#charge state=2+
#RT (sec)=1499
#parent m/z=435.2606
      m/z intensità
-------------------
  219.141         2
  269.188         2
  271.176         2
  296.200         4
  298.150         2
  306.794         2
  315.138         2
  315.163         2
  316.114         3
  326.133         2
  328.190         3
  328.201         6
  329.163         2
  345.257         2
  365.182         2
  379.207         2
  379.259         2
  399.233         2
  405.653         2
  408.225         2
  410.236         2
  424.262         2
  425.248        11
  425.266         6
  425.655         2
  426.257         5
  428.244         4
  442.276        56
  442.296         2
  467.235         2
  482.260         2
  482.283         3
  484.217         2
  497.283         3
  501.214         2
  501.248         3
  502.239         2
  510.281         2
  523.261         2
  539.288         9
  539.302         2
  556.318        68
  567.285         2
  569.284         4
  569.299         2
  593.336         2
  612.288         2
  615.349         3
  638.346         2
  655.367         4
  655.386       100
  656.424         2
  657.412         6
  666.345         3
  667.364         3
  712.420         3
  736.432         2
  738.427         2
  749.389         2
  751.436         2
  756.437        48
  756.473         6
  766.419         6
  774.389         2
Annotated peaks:
y4 442.28
y5 +N 556.32
y6 +V 655.39
y6^2 328.20
y7 +T 756.44
b4 428.24
y2-17 271.18
y4-18 424.26
y4-17 425.25
y5-17 539.29
y7-18 738.43
b3-18 296.20
b4-18 410.24
parent-18^2 426.26
TVN internal 315.16
ID: LTVNPGLR, probability 0.99
Modifications: none; Theoretical neutral mass: 868.5131 Da; Mass error: -7.4 ppm; Species: Caulobacter vibrioides; Measured neutral mass: 868.507 Da; Residues whose order the peaks leave open: P5-R8

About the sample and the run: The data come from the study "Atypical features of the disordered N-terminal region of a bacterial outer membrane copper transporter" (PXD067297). organism=Caulobacter vibrioides NA1000. Sample details: strain: NA1000; medium: PYE. Enzyme used for proteolysis: trypsin. MS/MS acquired on timsTOF Pro.